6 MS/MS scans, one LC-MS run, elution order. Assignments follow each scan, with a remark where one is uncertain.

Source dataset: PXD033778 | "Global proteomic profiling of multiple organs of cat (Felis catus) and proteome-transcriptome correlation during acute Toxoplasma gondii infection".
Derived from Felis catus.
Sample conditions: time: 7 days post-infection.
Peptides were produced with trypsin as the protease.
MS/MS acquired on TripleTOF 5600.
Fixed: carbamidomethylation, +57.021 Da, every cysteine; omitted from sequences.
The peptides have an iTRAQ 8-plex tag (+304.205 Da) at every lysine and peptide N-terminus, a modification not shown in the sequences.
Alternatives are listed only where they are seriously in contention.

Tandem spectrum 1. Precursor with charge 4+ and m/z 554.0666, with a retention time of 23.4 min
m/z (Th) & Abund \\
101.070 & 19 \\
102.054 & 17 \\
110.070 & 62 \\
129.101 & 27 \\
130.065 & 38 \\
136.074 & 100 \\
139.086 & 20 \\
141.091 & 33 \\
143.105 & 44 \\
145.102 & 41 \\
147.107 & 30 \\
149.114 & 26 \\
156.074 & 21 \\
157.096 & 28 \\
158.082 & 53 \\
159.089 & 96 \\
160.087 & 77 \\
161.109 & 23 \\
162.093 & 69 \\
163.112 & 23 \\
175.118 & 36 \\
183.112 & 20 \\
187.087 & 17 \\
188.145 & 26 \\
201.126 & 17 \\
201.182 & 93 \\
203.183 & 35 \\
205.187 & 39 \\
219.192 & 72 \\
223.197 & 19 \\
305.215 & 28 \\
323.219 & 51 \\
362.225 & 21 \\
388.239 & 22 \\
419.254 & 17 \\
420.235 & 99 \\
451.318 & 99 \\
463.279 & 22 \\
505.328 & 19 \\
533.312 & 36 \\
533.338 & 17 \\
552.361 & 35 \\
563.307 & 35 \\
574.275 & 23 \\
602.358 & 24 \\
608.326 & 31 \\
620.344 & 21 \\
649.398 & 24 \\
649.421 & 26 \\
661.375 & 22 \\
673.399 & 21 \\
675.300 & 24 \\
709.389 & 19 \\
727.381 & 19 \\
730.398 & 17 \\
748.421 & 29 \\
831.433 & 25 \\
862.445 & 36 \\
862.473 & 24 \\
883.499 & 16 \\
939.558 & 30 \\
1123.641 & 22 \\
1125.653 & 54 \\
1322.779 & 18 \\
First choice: no peptide assigned

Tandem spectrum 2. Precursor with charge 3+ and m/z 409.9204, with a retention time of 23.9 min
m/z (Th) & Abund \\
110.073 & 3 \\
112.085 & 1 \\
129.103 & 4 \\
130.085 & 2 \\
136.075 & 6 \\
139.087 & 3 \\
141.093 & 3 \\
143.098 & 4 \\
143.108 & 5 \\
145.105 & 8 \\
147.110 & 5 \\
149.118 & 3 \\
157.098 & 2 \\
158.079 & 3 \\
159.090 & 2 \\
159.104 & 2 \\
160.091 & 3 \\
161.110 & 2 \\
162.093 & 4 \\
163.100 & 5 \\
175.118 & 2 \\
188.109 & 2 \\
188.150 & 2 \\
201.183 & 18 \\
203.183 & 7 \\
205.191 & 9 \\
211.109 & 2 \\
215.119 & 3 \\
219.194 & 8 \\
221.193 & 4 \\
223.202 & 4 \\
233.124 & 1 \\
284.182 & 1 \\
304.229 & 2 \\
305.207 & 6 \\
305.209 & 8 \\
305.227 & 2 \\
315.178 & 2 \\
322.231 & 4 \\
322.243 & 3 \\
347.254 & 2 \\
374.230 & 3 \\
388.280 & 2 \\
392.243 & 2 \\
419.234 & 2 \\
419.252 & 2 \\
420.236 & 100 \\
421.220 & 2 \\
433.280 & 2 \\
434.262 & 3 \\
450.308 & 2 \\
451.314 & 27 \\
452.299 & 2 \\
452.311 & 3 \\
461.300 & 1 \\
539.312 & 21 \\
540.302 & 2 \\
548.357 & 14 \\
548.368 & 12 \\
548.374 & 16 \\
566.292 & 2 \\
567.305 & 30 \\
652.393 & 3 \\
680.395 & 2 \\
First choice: no reliable match

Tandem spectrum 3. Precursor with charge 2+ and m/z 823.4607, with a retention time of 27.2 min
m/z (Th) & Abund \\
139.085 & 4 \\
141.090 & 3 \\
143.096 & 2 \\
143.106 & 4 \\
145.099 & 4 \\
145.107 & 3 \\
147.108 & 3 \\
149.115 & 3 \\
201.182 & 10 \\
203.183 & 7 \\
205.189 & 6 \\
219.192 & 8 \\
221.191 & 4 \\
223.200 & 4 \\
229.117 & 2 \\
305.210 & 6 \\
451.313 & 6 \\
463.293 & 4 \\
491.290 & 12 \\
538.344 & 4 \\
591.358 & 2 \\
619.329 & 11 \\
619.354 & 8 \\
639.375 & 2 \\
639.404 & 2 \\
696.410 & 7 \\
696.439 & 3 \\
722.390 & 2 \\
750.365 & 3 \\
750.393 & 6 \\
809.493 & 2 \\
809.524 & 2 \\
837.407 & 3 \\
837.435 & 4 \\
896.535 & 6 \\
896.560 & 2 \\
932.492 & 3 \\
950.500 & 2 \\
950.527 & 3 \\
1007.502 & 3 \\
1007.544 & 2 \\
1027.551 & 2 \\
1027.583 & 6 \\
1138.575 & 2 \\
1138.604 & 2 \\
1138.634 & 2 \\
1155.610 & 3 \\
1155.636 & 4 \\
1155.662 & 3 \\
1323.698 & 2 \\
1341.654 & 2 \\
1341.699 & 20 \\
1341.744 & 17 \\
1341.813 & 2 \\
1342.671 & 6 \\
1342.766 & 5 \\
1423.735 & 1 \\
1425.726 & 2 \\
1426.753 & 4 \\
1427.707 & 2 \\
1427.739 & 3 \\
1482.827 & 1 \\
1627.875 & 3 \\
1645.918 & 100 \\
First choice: unassigned

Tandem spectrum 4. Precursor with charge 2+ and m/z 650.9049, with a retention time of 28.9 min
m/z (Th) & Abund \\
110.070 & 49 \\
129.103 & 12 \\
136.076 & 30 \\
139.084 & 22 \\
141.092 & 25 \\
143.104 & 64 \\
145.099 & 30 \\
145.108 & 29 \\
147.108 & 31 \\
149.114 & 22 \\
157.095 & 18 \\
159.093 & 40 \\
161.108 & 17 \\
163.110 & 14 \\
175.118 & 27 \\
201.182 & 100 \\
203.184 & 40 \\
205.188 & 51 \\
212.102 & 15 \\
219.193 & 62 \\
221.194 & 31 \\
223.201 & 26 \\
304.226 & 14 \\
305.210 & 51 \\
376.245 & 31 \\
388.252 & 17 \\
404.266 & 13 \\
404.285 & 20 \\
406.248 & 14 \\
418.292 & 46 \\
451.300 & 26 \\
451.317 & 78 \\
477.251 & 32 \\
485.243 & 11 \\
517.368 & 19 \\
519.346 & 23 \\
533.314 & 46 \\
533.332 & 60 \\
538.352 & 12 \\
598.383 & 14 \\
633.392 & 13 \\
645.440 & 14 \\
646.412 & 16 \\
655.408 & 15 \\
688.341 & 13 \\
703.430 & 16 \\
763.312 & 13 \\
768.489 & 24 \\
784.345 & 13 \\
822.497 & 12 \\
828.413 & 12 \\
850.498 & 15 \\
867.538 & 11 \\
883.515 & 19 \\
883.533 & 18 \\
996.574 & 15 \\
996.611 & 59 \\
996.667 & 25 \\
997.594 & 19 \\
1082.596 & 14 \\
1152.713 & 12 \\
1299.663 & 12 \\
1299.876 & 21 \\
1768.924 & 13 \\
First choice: LDLQRVPR
Conf.: 25%
Matched peaks:
y1	175.12
b1	418.29
b2	533.33
b3	646.41
y5	655.41
y6	768.49
y7	883.52

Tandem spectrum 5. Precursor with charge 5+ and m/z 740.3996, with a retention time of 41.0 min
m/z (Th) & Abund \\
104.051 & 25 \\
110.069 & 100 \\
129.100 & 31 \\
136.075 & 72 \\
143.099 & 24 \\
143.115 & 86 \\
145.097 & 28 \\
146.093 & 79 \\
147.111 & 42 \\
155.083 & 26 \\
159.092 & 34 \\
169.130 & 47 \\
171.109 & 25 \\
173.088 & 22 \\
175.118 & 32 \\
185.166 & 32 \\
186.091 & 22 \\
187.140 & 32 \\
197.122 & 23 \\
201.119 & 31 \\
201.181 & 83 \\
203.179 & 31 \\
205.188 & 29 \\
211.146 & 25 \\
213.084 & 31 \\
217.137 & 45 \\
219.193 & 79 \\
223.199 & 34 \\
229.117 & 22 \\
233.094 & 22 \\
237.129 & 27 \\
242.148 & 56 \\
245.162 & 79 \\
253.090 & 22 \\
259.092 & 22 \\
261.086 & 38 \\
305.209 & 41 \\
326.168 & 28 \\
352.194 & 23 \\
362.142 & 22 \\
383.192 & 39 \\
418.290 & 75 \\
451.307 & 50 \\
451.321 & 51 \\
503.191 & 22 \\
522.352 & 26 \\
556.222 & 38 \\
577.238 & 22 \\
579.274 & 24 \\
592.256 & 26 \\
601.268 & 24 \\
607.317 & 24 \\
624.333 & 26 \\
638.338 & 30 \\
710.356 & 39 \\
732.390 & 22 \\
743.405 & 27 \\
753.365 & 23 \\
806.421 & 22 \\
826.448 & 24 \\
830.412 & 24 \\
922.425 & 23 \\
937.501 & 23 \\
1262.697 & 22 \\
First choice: unidentified

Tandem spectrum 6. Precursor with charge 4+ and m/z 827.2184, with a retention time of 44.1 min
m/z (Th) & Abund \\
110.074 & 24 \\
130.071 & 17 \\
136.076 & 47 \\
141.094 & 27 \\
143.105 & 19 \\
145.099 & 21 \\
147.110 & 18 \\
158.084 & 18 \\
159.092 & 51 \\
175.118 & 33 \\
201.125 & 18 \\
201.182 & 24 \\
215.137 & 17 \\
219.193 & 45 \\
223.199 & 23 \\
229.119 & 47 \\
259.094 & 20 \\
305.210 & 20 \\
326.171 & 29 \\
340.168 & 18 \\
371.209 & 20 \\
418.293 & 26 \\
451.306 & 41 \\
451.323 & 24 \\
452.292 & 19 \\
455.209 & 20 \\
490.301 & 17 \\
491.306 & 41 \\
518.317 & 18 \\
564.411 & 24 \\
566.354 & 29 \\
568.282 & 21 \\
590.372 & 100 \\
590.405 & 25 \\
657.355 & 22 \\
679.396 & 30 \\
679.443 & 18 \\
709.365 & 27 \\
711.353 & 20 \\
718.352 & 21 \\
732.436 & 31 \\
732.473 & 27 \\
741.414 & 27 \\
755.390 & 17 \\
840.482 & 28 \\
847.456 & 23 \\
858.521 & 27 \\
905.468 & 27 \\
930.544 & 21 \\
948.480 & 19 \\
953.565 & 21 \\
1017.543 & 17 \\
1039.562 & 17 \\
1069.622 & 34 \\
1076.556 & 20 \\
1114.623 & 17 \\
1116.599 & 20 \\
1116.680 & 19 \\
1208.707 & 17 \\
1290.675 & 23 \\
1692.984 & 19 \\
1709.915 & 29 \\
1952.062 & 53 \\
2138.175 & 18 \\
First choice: NVTLPHLESQSLSIQWVYNILDK
Conf.: 45%
Matched peaks:
H immonium	110.07
Y immonium	136.08
W immonium	159.09
y1	451.32
b2	518.32
y2	566.35
y3	679.44
b4	732.47
b13-NH3++	847.46
y6	1069.62
b8	1208.71
b15	1952.06
b16	2138.18